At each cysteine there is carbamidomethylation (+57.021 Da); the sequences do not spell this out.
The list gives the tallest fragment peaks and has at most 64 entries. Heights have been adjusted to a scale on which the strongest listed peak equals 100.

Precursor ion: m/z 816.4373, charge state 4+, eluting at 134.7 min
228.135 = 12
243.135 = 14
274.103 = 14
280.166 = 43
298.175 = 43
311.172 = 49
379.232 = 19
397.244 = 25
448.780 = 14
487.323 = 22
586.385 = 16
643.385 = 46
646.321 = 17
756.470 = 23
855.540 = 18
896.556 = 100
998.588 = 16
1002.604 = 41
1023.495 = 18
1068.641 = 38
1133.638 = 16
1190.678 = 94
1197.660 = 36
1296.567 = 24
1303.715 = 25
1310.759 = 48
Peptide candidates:
1. VGM[Oxidation]TQIFTESGEFIPVTVIEATPNVVLQVK 90%
Theoretical neutral mass: 3261.7207 Da
Mass error: -0.2 ppm
Bonds covered: 8 of 29
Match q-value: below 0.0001
Taxon: Streptococcus mutans
Observed mass: 3261.720 Da
Ion assignments: y8 = 896.556 | internal PNV = 311.172 | y12 = 1310.759 | internal PVT = 298.175 | internal PVT-18 = 280.166 | y10 = 1068.641 | internal PVTV = 397.244 | b12 = 1296.567 | y4 = 487.323 | b9 = 1023.495 | b6 = 646.321 | y5 = 586.385 | internal ESG = 274.103 | y8(2+) = 448.780

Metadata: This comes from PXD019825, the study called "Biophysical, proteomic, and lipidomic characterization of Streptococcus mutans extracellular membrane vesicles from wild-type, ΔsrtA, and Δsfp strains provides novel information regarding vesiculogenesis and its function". The specimen is from Streptococcus mutans serotype C. The sample: material: cytoplasmic membrane; medium: Terleckyj defined medium; genotype: sfp deletion. Proteins were digested with trypsin. The peptides were measured on Q Exactive HF.